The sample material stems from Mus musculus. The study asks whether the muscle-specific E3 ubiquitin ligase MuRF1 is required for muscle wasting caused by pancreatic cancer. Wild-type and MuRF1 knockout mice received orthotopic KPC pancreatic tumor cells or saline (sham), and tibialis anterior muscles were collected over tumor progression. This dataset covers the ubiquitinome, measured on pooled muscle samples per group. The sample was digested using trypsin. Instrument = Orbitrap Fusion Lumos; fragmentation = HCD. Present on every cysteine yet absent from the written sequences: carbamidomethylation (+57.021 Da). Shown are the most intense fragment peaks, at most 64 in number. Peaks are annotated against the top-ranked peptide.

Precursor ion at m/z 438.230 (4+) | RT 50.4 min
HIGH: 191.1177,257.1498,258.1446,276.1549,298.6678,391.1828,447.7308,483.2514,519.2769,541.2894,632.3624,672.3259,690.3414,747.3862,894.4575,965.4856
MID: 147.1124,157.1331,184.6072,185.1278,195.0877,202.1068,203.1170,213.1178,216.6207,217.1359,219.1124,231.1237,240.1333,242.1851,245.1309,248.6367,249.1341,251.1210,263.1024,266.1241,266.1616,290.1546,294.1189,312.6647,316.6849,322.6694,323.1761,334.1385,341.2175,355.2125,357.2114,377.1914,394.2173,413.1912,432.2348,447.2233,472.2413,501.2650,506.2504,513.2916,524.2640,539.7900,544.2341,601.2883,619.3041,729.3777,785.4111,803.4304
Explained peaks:
y1: 147.1124
y2: 276.1549
y3: 391.1828
y4: 519.2769
y5: 632.3624
y5++: 316.6849
y6: 747.3862
y7: 894.4575
y7++: 447.7308
y8: 965.4856
y8++: 483.2514
y9++: 539.7900
b2: 266.1616
b4: 394.2173
b5: 541.2894
b6: 672.3259
b7: 785.4111
y2-H2O: 258.1446
y4-H2O: 501.2650
y6-H2O: 729.3777
b2-NH3: 249.1341
b4-NH3: 377.1914
b5-NH3: 524.2640
a5: 513.2916
int(LA-CO): 157.1331
int(LA): 185.1278
int(AF-CO): 191.1177
int(HG): 195.0877
int(ML-CO): 217.1359
int(AF): 219.1124
int(LK): 242.1851
int(ML): 245.1309
int(FD): 263.1024
int(HGA): 266.1241
int(AFD): 334.1385
int(DLK): 357.2114
int(HGAF): 413.1912
int(LAFD): 447.2233
int(DLKD): 472.2413
Sequence: KHGAFMLAFDLKDEK
Reliability: 99%
Mods: none
Elemental formula: C80H124N20O22S
Monoisotopic mass: 1748.8920 Da
Intensity explained: 72%
Order taken from the database: K1-H2, G3-A4